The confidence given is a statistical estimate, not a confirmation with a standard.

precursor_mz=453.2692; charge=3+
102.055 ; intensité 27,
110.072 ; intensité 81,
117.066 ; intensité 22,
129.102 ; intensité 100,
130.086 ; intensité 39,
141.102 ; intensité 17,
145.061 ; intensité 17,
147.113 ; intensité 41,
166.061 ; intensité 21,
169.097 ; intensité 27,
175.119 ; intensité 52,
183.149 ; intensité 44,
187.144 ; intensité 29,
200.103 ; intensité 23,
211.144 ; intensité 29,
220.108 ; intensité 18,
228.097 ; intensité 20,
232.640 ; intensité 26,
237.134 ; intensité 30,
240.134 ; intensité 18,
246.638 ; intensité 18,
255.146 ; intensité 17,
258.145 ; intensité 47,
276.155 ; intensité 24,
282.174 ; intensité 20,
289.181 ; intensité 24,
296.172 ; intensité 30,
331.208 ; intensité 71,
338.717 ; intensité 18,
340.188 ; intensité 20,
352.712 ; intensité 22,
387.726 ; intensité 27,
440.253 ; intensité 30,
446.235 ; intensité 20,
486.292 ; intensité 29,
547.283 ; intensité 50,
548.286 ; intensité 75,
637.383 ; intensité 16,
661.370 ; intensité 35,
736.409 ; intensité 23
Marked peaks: {"y1 +R": 175.119, "b5": 486.292, "a2": 187.144}
What it could be:
* TITAVTVNNRLR: 60%
* KPGSVTRVDGTLK: 10%
More than one sequence is compatible with the scan.

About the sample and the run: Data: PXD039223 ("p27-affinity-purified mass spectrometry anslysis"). Sample conditions: organism: Homo sapiens; strain: HEK293T; material: cells; genotype: overexpression of Flag-tagged p27 (CDKN1B); treatment: anti-Flag (p27) immunoprecipitation; extract: immunoprecipitate. Digested with trypsin. For these measurements the instrument was Q Exactive HF and fragmentation was done by HCD.